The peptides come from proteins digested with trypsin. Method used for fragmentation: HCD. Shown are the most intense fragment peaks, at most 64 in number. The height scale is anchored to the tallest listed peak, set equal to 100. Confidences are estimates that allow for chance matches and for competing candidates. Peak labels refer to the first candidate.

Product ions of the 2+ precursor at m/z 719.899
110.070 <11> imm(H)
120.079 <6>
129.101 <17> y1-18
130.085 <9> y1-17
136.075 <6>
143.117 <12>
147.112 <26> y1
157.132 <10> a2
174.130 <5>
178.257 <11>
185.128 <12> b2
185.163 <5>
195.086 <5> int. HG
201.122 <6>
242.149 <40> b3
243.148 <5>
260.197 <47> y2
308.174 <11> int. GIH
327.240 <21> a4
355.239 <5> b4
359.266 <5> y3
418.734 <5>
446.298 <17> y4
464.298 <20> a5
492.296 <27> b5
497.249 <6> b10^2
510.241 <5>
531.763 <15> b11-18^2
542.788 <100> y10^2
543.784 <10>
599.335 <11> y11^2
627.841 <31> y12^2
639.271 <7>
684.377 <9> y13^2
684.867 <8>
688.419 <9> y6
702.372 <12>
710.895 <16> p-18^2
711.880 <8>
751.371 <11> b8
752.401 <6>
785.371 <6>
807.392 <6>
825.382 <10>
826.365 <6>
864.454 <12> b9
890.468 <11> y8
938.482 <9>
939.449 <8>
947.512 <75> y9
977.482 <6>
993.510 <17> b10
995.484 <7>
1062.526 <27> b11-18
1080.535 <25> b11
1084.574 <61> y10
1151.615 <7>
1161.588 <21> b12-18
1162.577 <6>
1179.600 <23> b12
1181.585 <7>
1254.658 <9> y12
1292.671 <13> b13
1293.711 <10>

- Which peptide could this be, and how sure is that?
  ALGIHGSDIESVLK [almost certain, 99%]

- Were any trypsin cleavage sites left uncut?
  It has none.

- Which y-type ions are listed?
  y1, y2, y3, y4, y6, y8, y9, y10, y11, y12 and y13.